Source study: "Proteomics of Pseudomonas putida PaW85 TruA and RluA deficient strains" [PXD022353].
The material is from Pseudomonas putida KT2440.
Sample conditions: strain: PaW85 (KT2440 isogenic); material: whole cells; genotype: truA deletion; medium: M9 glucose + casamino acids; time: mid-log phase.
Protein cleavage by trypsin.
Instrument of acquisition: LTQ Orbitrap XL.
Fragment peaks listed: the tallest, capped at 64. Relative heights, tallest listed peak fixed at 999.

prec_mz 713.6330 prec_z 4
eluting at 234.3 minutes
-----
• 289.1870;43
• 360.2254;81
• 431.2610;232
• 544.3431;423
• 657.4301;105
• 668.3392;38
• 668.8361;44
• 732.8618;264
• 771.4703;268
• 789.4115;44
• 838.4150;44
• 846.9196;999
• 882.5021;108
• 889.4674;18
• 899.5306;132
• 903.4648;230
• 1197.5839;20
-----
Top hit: VSAVLQHVHSNYEIDLFQNLLAAAAK, probability 0.90
Modifications: none
Calculated mass: 2850.5028 Da
Share of listed intensity explained: 99%
Bond coverage: 12 of 25
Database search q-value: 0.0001
From protein: Alanine--tRNA ligase (alaS, Q88EI8)
Measured neutral mass: 2850.503 Da
Matched peaks: 289.1870 y3 | 360.2254 y4 | 431.2610 y5 | 544.3431 y6 | 657.4301 y7 | 668.3392 b12^2 | 668.8361 b12^2+i | 732.8618 b13^2 | 771.4703 y8 | 789.4115 b14^2 | 838.4150 b15-NH3^2 | 846.9196 b15^2 | 882.5021 y9-NH3 | 899.5306 y9 | 903.4648 b16^2